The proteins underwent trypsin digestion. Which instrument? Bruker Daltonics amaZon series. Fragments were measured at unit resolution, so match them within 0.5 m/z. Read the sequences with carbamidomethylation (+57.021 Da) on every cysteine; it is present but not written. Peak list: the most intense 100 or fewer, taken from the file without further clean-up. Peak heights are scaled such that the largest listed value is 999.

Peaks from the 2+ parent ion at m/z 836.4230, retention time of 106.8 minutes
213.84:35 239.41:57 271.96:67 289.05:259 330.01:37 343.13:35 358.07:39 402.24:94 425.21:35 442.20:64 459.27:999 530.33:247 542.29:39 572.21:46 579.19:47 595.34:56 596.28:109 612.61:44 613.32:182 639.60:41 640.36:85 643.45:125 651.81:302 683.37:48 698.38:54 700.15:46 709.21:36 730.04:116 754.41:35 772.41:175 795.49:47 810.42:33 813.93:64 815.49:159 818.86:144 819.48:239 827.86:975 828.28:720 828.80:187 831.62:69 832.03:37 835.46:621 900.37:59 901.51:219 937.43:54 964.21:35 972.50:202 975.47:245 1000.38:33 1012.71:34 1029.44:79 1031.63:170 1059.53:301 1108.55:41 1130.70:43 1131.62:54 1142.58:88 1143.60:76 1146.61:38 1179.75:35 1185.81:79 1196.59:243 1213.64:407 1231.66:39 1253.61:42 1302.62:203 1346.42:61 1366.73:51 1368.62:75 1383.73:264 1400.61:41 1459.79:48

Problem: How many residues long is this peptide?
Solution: Length: 16 residues.

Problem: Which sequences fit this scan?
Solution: VNINTASAEELAGLNR
Assignment confidence: 99%

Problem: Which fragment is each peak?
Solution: y2 at 289.05, y3 at 402.24, y4 at 459.27, y5 at 530.33, b5 at 542.29, b6-H2O at 595.34, b6-NH3 at 596.28, b6 at 613.32, y6 at 643.45, b7-NH3 at 683.37, y14 2+ at 730.04, y7 at 772.41, precursor-H2O 2+ at 827.86, precursor-NH3 2+ at 828.28, b9 at 900.37, y8 at 901.51, y9 at 972.50, b10 at 1029.44, y10 at 1059.53, y11 at 1130.70, b11 at 1142.58, b11 13C at 1143.60, b12-NH3 at 1196.59, b12 at 1213.64, y12 at 1231.66, b13-NH3 at 1253.61, b14-NH3 at 1366.73, b14 at 1383.73

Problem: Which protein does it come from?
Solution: Competence protein ComEA helix-hairpin-helix repeat protein (dsmv_2779, S7V390), residues 32 to 47.

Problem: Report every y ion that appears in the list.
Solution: y2, y3, y4, y5, y6, y7, y8, y9, y10, y11, y12 and y14.

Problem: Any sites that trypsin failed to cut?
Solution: Zero missed sites.

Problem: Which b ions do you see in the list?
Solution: b5, b6, b9, b10, b11, b12 and b14.